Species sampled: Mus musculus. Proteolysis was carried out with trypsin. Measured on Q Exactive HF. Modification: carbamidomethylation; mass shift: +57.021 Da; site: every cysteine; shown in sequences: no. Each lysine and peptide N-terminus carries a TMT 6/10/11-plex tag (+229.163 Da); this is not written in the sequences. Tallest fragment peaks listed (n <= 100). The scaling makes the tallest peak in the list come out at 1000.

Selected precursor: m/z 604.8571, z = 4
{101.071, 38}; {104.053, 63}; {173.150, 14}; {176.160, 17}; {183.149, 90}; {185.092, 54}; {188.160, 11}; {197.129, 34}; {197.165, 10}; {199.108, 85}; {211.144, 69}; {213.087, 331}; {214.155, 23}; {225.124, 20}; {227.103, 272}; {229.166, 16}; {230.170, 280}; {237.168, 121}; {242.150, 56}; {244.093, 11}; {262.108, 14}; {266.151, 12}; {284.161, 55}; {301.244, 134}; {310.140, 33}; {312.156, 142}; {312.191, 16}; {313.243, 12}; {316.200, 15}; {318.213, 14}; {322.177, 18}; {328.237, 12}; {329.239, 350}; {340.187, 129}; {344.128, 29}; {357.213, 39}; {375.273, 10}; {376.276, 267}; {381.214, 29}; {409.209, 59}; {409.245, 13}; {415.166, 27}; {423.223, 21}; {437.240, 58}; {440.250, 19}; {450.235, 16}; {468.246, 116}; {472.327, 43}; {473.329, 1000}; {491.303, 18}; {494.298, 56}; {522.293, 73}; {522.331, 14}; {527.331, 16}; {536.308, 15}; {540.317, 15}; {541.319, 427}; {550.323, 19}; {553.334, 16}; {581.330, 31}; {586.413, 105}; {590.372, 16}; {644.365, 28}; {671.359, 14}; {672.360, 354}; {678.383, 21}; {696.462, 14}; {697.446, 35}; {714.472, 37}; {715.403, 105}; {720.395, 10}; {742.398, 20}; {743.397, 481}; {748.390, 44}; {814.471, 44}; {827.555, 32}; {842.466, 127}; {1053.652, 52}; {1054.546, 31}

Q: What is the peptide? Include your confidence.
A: VPDMAVPDVPLPELQLPK 99%

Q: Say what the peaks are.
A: 101.071 (immonium Q), 104.053 (immonium M), 183.149 (int PL-CO), 185.092 (int PD-CO), 197.129 (int VP), 199.108 (int PE-CO), 211.144 (int PL), 213.087 (int PD), 214.155 (int LQ-CO), 227.103 (int PE), 230.170 (intact tag), 237.168 (y2²⁺), 242.150 (int LQ), 301.244 (a1), 312.156 (int VPD), 322.177 (int LPE-H2O), 329.239 (b1), 340.187 (int LPE), 344.128 (int PDM), 376.276 (y1), 409.209 (int PDVP), 415.166 (int PDMA), 437.240 (int PLPE), 468.246 (int PELQ), 473.329 (y2), 522.293 (int PDVPL), 527.331 (y7²⁺), 541.319 (b3), 550.323 (int PLPEL), 581.330 (int PELQL), 586.413 (y3), 644.365 (a4), 672.360 (b4), 678.383 (int PLPELQ), 696.462 (y4-H2O), 697.446 (y4-NH3), 714.472 (y4), 715.403 (a5), 743.397 (b5), 814.471 (a6), 827.555 (y5), 842.466 (b6), 1053.652 (y7), 1054.546 (b8)